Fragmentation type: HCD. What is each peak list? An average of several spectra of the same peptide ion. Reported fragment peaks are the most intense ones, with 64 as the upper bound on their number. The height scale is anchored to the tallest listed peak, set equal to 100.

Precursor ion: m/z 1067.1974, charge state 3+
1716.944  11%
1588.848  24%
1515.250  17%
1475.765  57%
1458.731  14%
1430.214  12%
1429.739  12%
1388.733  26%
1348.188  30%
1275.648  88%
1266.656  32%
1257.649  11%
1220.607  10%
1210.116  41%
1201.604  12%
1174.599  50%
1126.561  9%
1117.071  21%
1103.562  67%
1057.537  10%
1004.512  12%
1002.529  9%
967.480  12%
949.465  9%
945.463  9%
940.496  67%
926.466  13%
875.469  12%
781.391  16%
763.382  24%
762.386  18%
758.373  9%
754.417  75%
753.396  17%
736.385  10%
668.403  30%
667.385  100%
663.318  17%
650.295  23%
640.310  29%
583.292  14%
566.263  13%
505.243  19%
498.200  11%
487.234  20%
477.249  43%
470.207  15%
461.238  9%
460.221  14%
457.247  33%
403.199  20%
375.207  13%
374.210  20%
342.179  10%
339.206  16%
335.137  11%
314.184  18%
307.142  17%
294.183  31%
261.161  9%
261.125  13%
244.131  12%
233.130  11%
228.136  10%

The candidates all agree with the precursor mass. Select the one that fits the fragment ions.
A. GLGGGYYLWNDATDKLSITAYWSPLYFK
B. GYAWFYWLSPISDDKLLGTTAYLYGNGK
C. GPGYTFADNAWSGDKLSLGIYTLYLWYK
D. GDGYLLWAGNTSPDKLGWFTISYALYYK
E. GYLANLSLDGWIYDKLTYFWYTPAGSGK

A

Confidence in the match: very high, 99%
Peak annotations: [(294.183, "y2+"), (457.247, "y3+"), (667.385, "y5+"), (754.417, "y6+"), (940.496, "y7+"), (1103.562, "y8+"), (1174.599, "y9+"), (1275.648, "y10+"), (1388.733, "y11+"), (1475.765, "y12+"), (1588.848, "y13+"), (1716.944, "y14+"), (1002.529, "y17++"), (1117.071, "y19++"), (1210.116, "y20++"), (1266.656, "y21++"), (1348.188, "y22++"), (1515.250, "y26++"), (228.136, "b3+"), (342.179, "b5+"), (505.243, "b6+"), (781.391, "b8+"), (967.480, "b9+"), (1257.649, "y10-H2O+"), (1458.731, "y12-NH3+"), (1201.604, "y20-NH3++"), (487.234, "b6-H2O+"), (650.295, "b7-H2O+"), (763.382, "b8-H2O+"), (949.465, "b9-H2O+"), (314.184, "a5+"), (477.249, "a6+"), (753.396, "a8+"), (244.131, "internal DK"), (335.137, "internal GGGY"), (374.210, "internal PLY"), (461.238, "internal SPLY")]